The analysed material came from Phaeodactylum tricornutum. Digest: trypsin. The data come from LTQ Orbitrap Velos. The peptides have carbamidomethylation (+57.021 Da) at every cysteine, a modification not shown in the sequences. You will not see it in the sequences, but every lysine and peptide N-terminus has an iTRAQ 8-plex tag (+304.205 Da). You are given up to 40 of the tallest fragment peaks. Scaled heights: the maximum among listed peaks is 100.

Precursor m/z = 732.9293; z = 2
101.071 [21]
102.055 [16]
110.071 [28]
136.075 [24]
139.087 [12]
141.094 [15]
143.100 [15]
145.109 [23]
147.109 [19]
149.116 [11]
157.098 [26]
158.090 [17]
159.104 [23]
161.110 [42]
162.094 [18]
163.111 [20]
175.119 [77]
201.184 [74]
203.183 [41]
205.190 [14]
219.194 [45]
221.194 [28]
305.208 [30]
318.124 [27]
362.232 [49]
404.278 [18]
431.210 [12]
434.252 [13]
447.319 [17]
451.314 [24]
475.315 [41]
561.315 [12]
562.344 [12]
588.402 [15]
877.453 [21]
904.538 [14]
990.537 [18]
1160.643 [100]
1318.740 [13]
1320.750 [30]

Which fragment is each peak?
{"immonium Q": 101.071, "y1-NH3": 158.090, "y1": 175.119, "y2-NH3": 318.124, "b1": 362.232, "y3-NH3": 431.210, "a2": 447.319, "b2": 475.315, "y4": 561.315, "b3": 588.402, "y7": 877.453, "b6": 904.538, "y8": 990.537}

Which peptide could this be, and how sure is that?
{"GLLTSQLLCR": "99%"}

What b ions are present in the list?
b1, b2, b3 and b6.

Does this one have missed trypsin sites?
Zero missed sites.

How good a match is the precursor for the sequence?
The calculated m/z comes out at 732.9291, for an error of +0.2 ppm.

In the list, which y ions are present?
y1, y4, y7 and y8.